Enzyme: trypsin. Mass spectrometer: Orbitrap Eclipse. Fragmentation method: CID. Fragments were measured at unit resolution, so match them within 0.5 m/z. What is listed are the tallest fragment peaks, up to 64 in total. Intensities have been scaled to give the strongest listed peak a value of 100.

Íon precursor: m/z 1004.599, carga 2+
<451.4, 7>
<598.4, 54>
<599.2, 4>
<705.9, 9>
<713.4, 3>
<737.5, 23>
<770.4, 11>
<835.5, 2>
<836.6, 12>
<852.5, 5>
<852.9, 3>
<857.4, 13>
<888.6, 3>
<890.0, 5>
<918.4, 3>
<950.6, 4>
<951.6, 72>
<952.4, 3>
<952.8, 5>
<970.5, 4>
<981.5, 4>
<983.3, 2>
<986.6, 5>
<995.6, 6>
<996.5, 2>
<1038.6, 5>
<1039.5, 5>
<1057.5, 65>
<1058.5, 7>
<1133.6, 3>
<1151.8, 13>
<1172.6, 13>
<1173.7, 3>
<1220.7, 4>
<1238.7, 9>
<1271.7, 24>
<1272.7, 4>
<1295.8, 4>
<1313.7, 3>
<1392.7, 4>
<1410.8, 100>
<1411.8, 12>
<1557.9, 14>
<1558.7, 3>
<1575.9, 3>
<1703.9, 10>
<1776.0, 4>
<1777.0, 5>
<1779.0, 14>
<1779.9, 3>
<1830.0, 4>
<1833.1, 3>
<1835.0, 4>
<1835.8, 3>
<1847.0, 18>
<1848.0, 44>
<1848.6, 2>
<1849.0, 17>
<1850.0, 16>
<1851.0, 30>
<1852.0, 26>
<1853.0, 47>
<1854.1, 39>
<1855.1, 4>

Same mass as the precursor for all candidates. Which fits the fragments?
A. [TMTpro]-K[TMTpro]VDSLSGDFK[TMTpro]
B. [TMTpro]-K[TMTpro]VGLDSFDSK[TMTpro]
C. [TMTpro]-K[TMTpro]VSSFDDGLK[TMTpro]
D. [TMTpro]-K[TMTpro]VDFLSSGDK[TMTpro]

A
Matched b and y ions by option: 19 for A, 6 for B, 7 for C and 8 for D.

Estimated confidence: high, 99%
Ions assigned:
451.4: y1
598.4: y2
713.4: y3
770.4: y4
857.4: y5
970.5: y6
1057.5: y7
1172.6: y8
1271.7: y9
737.5: b1
836.6: b2
951.6: b3
1038.6: b4
1151.8: b5
1238.7: b6
1295.8: b7
1410.8: b8
705.9: b8(2+)
1557.9: b9
1039.5: y7-18
1220.7: b6-18
1392.7: b8-18
995.6: parent-18(2+)
1058.5: y7 13C
1173.7: y8 13C
1272.7: y9 13C
1411.8: b8 13C
1558.7: b9 13C